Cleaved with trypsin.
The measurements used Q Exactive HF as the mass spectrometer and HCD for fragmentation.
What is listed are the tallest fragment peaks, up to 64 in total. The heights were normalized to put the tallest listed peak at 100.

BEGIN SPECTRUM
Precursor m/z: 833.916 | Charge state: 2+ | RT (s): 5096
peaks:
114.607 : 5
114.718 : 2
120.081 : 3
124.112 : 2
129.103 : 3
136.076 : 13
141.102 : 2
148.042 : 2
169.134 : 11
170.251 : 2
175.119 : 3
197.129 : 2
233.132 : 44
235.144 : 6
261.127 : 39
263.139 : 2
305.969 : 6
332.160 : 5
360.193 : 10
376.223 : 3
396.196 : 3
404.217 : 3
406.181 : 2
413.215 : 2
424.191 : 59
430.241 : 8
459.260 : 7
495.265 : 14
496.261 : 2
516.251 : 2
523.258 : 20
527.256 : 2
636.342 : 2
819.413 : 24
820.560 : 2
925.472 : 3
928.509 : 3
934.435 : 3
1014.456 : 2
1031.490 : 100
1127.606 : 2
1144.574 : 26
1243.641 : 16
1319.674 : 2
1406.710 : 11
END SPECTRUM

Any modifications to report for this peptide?
Yes, modified as follows: oxidation on M1.

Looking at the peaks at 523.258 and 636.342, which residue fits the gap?
gap=113.084; residue=leucine or isoleucine (L/I); residue mass=113.084

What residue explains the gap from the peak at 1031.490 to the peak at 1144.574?
The interval measures 113.084 and matches leucine or isoleucine (L/I), residue mass 113.084.

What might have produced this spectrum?
M[Oxidation]IYVIPDFQNPTGR
Probability: 0.99

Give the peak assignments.
120.08 imm F
136.08 imm Y
175.12 y1
197.13 b2-CH4SO
233.13 a2
235.14 int. YV-CO
261.13 b2
263.14 int. YV
360.19 b3-CH4SO
376.22 int. IYV
396.20 a3
406.18 b3-H2O
413.22 y4-NH3
424.19 b3
430.24 y4
459.26 b4-CH4SO
495.27 a4
516.25 y9²⁺
523.26 b4
527.26 y5-NH3
636.34 b5
819.41 y7
934.44 y8
1014.46 y9-NH3
1031.49 y9
1144.57 y10
1243.64 y11
1406.71 y12

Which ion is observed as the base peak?
The annotation at m/z 1031.490 is y9, which stands for the last 9 residues (PDFQNPTGR), charge 1+.

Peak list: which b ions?
b2, b3, b4 and b5.

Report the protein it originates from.
Aminotransferase (CD630_36640, Q181R8), residues 167 to 180.